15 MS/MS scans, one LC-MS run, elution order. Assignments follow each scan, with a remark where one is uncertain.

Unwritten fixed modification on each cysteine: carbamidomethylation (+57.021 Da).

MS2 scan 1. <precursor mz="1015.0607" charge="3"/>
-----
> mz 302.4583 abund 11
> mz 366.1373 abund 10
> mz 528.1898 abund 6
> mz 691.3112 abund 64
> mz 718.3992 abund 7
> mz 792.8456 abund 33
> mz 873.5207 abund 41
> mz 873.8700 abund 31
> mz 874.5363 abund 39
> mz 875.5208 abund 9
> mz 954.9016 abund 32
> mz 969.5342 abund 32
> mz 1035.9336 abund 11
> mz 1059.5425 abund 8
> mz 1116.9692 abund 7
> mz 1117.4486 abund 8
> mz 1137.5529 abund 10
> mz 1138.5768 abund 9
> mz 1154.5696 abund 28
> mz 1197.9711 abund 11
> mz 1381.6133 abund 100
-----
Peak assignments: none
Best match: no confident match

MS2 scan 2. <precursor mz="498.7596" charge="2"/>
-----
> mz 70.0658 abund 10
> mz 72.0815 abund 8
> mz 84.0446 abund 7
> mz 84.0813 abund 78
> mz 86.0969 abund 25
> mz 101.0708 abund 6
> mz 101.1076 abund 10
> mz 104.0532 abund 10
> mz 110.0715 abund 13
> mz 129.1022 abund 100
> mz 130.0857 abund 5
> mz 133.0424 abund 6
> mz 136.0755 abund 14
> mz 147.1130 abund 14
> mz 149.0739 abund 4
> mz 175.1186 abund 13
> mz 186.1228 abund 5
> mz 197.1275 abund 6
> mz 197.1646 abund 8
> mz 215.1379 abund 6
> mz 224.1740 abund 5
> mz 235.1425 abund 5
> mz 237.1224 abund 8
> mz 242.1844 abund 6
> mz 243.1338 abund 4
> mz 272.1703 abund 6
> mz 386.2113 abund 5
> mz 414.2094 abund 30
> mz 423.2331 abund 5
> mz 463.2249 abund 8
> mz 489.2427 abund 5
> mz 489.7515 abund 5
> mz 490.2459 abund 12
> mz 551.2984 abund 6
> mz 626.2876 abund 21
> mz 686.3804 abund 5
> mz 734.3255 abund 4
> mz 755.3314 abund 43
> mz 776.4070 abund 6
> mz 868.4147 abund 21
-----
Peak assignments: imm E-H2O (84.0446); imm K-NH3 (84.0813); imm L/I (86.0969); a(1) (101.1076); imm Y (136.0755); y(1) (175.1186); b(2)-H2O (224.1740); b(2) (242.1844); y(4) (463.2249); precursor-H2O++ (489.7515); precursor-NH3++ (490.2459); y(5) (626.2876); y(6) (755.3314); y(7) (868.4147)
Best match: KLEYSSNR
Reliability: 95%
Mods: none; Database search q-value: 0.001

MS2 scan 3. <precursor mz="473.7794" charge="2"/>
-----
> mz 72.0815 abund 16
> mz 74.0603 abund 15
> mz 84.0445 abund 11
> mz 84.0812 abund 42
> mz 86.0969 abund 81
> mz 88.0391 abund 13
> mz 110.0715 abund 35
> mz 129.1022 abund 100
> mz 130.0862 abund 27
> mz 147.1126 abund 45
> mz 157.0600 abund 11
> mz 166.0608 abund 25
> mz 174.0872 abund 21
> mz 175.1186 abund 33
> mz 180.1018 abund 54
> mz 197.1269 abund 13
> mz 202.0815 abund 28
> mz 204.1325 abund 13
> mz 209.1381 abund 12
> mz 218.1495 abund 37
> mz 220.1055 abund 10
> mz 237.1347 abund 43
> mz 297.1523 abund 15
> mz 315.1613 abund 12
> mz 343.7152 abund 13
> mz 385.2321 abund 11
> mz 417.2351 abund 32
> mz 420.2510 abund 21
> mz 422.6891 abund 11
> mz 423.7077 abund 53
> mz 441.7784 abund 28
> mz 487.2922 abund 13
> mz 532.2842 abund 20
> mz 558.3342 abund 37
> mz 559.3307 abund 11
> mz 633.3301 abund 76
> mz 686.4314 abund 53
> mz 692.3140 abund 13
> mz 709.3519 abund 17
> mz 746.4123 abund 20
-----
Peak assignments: none
Best match: no reliable match

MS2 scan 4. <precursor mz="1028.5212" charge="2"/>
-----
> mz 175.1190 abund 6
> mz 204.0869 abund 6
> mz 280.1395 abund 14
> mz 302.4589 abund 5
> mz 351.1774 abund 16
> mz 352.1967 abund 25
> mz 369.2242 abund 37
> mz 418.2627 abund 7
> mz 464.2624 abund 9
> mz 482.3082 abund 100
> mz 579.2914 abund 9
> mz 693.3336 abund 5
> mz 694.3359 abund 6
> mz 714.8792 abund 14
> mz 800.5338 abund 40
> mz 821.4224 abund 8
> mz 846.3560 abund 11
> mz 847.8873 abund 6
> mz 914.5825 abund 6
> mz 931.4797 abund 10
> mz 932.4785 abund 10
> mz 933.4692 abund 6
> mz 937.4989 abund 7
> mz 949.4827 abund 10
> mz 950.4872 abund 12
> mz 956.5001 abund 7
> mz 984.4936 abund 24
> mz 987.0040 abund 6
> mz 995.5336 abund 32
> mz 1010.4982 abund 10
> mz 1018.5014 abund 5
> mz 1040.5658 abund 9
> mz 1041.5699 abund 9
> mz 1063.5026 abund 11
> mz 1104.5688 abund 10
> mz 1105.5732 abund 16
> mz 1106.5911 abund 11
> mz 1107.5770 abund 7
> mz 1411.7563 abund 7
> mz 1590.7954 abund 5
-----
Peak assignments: none
Best match: no peptide assigned
Seems to contain ions of: AAHALDNKQPNGSM(+15.99)LASIAK (2+), giving b(3) (280.1395); b(4) (351.1774); y(4) (418.2627); b(5) (464.2624); b(6) (579.2914); b(7) (693.3336); b(8) (821.4224); b(9) (949.4827); y(11) (1104.5688)

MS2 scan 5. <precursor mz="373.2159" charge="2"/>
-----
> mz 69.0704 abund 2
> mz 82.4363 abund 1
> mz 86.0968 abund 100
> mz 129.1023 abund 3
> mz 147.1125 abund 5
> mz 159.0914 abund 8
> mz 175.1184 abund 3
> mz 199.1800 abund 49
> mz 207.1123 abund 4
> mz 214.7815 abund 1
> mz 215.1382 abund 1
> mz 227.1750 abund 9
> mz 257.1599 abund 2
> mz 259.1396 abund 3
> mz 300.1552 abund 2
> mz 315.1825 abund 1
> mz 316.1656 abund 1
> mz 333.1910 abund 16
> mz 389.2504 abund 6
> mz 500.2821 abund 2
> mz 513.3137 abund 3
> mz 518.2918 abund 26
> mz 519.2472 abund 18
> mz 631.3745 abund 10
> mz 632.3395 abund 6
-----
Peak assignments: imm L/I (86.0968); y(1) (175.1184); a(2) (199.1800); b(2) (227.1750); int LDA (300.1552); y(3)-H2O (315.1825); y(3)-NH3 (316.1656); y(3) (333.1910); y(5) (519.2472); y(6) (632.3395)
Best match: LLDAASR
Reliability: 45%

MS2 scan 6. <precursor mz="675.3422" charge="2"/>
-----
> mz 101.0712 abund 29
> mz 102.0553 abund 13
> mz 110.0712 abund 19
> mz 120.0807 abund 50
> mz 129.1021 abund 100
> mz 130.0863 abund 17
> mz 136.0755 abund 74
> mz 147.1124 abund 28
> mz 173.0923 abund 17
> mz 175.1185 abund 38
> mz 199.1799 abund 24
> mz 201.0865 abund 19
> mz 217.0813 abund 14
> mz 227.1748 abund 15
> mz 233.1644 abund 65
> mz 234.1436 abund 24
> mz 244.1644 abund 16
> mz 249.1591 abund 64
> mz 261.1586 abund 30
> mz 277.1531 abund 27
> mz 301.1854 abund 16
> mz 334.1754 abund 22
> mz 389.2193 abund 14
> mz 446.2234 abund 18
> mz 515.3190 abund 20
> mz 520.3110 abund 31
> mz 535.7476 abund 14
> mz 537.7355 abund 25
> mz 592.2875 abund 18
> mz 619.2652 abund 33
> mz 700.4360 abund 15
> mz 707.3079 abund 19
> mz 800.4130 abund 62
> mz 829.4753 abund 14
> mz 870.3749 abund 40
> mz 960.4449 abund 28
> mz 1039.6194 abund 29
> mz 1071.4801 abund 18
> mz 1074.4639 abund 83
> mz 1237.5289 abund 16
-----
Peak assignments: none
Best match: no reliable match

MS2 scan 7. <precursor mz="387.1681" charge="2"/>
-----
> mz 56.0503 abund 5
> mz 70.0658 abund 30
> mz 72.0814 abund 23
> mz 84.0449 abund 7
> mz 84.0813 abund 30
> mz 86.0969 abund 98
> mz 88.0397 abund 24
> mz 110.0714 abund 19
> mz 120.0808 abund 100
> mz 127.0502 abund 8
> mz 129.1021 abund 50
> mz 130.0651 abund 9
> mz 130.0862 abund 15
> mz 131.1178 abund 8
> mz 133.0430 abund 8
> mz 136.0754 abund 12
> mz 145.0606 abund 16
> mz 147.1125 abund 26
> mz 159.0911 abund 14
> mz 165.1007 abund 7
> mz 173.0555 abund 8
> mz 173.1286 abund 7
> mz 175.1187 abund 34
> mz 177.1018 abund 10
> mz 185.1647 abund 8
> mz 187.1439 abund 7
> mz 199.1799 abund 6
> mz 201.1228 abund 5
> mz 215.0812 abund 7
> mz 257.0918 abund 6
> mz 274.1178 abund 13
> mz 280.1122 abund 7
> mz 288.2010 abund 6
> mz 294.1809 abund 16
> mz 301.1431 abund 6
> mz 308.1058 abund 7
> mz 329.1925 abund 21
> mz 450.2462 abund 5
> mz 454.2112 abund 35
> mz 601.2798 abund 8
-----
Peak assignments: none
Best match: no reliable match

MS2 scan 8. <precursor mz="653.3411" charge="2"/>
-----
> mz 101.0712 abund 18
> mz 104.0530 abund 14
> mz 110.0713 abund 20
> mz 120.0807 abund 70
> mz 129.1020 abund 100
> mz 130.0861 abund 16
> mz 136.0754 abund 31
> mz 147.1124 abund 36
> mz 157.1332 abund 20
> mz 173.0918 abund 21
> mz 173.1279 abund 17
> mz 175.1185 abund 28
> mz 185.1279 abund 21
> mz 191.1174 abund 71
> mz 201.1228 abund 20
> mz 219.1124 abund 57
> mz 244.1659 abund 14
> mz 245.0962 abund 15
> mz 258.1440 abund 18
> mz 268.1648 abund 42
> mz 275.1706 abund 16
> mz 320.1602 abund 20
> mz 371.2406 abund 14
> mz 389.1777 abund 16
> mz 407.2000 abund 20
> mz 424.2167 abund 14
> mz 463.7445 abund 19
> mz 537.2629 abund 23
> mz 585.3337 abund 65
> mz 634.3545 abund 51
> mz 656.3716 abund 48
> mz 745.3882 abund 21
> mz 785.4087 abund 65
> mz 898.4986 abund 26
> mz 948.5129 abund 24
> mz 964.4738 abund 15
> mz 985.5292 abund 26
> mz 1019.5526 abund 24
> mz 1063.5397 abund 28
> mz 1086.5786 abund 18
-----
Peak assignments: none
Best match: unassigned

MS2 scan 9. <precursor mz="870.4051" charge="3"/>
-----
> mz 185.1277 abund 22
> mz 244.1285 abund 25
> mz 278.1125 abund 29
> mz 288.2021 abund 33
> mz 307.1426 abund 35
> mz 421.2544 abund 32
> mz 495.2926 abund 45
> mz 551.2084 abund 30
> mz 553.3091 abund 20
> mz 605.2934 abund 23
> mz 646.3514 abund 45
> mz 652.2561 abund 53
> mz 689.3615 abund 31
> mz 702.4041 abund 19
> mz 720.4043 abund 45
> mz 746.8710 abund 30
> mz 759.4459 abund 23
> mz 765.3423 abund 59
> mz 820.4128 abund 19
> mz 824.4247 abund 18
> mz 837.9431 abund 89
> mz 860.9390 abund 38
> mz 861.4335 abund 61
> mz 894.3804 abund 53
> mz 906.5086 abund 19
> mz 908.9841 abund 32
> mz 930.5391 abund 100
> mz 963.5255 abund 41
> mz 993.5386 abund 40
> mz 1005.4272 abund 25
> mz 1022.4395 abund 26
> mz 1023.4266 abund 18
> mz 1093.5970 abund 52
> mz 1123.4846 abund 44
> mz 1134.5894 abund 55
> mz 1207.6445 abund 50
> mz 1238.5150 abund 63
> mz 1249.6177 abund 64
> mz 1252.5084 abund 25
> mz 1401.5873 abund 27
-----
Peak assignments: none
Best match: none found

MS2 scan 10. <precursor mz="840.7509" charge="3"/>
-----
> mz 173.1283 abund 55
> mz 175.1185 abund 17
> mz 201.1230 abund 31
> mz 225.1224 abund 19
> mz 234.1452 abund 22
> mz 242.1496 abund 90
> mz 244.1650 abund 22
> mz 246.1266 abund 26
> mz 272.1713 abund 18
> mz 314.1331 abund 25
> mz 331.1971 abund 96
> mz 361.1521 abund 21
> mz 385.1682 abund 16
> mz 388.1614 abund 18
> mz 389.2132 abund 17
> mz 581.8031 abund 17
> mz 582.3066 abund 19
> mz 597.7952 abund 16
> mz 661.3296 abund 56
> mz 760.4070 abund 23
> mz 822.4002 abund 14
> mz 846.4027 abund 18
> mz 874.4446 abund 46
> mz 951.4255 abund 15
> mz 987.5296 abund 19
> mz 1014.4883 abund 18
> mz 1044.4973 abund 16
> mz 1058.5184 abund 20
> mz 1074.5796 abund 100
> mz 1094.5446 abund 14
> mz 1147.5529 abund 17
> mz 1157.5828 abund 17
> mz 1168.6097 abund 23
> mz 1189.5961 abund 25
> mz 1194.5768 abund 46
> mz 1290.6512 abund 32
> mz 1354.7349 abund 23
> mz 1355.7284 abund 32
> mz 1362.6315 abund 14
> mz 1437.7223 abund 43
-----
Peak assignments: none
Best match: no reliable match
Seems to contain ions of: TVCIEKDPTLGGTCLNVGCIPSK (3+), giving b(2) (201.1230); y(2) (234.1452); y(3) (331.1971); b(3) (361.1521); y(6) (661.3296); y(7) (760.4070); b(7) (846.4027); y(8) (874.4446); y(9) (987.5296); b(9) (1044.4973); y(10) (1147.5529); b(10) (1157.5828)

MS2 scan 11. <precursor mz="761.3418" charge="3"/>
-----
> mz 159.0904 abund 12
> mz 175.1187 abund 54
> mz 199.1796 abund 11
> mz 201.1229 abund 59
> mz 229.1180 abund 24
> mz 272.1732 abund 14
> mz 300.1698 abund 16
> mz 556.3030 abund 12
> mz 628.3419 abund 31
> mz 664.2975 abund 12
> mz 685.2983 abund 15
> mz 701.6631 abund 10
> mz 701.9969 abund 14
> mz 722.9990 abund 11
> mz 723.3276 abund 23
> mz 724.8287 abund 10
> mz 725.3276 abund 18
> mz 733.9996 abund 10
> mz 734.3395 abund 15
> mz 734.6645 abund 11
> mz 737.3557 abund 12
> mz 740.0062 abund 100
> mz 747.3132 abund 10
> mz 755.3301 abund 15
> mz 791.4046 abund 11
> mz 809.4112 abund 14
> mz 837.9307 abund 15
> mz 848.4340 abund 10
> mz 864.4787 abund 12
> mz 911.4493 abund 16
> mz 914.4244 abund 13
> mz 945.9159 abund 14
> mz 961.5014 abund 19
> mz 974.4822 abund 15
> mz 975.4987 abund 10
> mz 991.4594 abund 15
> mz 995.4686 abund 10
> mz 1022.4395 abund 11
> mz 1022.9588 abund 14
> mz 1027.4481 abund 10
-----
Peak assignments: none
Best match: unknown

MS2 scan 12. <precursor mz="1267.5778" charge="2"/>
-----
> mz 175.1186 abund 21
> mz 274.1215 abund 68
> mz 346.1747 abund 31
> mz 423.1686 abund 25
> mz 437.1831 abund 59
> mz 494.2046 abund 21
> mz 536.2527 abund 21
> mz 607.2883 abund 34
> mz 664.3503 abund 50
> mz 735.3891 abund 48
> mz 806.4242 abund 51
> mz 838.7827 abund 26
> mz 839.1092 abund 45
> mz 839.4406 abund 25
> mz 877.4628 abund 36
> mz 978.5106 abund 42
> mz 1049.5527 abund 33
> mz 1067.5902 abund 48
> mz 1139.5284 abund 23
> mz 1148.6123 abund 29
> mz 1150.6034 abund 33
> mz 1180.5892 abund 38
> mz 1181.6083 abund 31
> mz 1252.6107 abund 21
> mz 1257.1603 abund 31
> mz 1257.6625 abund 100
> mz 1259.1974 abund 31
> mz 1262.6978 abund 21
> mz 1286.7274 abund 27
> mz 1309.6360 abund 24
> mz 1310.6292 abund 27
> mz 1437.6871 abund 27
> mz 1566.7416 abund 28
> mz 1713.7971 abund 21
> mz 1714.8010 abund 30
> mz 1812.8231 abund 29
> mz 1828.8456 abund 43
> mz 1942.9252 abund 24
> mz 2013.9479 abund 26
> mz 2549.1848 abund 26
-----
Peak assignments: none
Best match: unknown

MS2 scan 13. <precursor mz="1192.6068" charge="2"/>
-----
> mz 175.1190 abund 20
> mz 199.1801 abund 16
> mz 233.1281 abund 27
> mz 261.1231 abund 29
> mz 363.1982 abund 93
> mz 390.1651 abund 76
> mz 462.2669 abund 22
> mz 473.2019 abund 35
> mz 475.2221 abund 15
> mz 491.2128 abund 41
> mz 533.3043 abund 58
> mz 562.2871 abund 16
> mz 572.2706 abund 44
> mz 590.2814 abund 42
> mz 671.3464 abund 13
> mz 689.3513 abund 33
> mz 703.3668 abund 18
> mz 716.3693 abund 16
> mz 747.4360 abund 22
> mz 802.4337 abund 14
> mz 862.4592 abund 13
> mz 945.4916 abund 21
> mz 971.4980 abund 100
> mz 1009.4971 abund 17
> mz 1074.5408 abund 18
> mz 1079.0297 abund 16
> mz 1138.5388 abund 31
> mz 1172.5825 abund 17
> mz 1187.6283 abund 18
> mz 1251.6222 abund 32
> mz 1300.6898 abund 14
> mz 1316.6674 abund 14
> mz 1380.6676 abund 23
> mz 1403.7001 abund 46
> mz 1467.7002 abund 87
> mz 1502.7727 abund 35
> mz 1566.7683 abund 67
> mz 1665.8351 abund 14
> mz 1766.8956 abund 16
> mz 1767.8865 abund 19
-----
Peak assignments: none
Best match: unassigned

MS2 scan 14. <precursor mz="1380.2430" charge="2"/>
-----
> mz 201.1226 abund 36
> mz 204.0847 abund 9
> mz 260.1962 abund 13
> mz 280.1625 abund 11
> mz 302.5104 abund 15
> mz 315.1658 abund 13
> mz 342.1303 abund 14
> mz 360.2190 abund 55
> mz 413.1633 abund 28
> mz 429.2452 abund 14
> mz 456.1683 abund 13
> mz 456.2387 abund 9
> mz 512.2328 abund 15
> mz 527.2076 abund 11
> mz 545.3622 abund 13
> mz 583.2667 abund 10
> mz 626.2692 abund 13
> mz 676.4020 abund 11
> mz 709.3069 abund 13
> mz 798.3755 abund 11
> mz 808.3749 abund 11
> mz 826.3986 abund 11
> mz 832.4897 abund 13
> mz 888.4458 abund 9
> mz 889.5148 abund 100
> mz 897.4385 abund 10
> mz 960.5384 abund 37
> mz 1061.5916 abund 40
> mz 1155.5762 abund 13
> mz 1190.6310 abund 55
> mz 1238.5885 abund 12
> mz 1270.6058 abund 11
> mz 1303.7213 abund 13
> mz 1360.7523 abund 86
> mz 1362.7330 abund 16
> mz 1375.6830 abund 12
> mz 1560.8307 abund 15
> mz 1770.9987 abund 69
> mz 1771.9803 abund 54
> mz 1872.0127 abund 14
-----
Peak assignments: none
Best match: unidentified

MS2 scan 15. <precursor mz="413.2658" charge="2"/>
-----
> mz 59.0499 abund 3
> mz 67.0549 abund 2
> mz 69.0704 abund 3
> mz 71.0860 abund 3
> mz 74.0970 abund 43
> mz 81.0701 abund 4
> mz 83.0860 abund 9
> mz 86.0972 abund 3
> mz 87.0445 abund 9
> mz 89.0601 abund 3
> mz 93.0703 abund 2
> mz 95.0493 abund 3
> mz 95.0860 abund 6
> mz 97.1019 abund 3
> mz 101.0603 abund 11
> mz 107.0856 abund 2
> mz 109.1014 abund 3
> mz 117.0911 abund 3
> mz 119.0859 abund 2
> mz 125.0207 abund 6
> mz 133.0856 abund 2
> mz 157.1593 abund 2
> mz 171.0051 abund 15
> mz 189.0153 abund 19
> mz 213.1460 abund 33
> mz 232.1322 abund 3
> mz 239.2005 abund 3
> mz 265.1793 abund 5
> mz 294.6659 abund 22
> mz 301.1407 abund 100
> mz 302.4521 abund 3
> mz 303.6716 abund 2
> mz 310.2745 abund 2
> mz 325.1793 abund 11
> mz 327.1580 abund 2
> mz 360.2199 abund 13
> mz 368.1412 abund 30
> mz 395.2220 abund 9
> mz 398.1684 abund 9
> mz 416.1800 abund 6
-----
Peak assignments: none
Best match: no confident match

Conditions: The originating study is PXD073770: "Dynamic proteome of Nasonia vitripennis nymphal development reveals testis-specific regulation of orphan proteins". Sampled organism(s): Nasonia vitripennis. Protease used: trypsin. The mass spectrometer was Q Exactive HF.